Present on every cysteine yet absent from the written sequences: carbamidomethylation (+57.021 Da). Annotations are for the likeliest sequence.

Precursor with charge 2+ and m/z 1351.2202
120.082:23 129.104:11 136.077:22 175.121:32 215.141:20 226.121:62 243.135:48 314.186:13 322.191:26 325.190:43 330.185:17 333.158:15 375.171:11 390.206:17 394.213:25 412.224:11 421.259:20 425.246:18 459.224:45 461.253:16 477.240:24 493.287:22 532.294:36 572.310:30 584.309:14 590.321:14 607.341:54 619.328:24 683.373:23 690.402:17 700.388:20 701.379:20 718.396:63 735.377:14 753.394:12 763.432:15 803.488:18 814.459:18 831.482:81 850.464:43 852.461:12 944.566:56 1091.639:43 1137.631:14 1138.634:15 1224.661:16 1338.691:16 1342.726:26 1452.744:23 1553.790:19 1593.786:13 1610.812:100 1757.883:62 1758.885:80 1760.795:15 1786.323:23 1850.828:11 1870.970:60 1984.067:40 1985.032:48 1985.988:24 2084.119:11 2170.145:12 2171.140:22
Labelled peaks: 1610.81 y15 | 831.48 b8 | 1758.89 y16 M+1 | 718.40 b7 | 226.12 b2-NH3 | 1757.88 y16 | 1870.97 y17 | 944.57 b9 | 607.34 y4 | 1091.64 b10 | 850.46 y7 | 1984.07 y18 | 532.29 b5 | 175.12 y1 | 322.19 y2 | 1342.73 precursor-NH3++ | 619.33 b6 | 120.08 imm(F) | 1452.74 y13 | 2171.14 y20 M+1 | 421.26 y3 | 700.39 b7-H2O | 1553.79 y14 | 814.46 b8-NH3 | 803.49 a8 | 690.40 a7 | 1338.69 y12 | 1224.66 y11 | 461.25 b4 | 763.43 y6 | 333.16 int. NAF | 1138.63 y10 M+1 | 1137.63 y10 | 590.32 y4-NH3 | 1593.79 y15-NH3 | 314.19 b3 | 2170.15 y20
Interpretation: KNAFASVILFGTNNSSSISGVWVFR - secure, 99%
Formula: C124H189N33O35 | Theoretical neutral mass: 2700.4024 Da | Explained intensity: 67% | Cleavages seen: 19 of 24 | Protein match: Elongation factor 1-gamma (EEF1G, P26641) | Residues: 354-378 | Order not fixed by the main ion series: K1-A3, S16-I18, G20-V21

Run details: Source organism: Homo sapiens. Digestion: trypsin. Ions fragmented via HCD.